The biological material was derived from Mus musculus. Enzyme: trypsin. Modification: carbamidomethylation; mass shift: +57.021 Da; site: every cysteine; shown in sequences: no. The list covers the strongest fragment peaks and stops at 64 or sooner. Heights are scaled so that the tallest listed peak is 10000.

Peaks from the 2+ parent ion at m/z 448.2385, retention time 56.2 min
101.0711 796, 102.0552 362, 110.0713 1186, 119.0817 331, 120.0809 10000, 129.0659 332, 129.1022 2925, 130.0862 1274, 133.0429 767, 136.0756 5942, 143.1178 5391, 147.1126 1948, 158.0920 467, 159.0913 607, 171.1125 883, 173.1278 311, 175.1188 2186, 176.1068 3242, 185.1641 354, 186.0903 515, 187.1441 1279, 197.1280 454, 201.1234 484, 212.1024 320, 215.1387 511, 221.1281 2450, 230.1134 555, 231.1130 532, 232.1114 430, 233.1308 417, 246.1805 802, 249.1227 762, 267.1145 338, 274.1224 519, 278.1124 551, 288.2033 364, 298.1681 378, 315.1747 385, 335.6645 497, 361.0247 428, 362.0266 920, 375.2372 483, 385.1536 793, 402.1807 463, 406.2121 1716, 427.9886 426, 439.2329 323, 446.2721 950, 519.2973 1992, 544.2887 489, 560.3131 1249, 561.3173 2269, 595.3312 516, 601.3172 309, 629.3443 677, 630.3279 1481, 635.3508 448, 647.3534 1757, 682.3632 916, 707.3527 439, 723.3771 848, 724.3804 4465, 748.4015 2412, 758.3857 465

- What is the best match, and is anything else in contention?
  FTQLCVK [0.99]

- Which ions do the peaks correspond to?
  {"147.1126": "y1+", "246.1805": "y2+", "406.2121": "y3+", "519.2973": "y4+", "647.3534": "y5+", "748.4015": "y6+", "249.1227": "b2+", "129.1022": "y1-H2O+", "130.0862": "y1-NH3+", "630.3279": "y5-NH3+", "231.1130": "b2-H2O+", "221.1281": "a2+", "439.2329": "prec-H2O++", "402.1807": "internal-QLC", "101.0711": "immonium Q", "120.0809": "immonium F", "133.0429": "immonium C(cam)"}

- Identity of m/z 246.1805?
  m/z 246.1805 is due to y2+, that is, the last 2 residues (VK), charge 1+.

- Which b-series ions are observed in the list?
  b2.